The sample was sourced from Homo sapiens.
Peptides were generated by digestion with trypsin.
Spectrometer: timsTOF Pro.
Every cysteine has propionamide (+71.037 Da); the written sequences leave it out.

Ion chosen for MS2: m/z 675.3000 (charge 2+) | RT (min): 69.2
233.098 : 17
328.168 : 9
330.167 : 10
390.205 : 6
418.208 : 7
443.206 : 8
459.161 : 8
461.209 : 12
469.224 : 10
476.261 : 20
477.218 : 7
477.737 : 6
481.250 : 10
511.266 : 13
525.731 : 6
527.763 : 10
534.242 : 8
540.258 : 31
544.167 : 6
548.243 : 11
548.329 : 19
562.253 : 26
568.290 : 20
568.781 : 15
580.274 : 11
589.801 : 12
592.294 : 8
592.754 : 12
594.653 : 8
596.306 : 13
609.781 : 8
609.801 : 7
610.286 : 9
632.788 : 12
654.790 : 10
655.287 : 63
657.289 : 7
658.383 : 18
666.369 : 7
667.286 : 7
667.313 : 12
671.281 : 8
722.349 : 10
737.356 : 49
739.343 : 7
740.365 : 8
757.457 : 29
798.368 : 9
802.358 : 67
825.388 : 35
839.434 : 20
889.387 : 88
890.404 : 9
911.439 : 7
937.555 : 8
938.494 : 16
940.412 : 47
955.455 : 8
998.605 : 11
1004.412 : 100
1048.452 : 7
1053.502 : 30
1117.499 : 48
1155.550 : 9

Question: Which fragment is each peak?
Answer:
233.098  b2
328.168  b3-H2O
330.167  internal TLD
461.209  b4
469.224  y3
476.261  y4-CH4SO
540.258  y4
548.243  b5
609.781  y10++
610.286  y10++ M+1
655.287  y5
802.358  y6
825.388  y7-CH4SO
889.387  y7
1004.412  y8
1053.502  y9-CH4SO
1117.499  y9

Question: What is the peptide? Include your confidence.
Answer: MTLDSFDAM(ox)FR, 99%

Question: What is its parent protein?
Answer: Cytoplasmic FMR1-interacting protein 2 (CYFIP2, Q96F07), residues 840 to 850.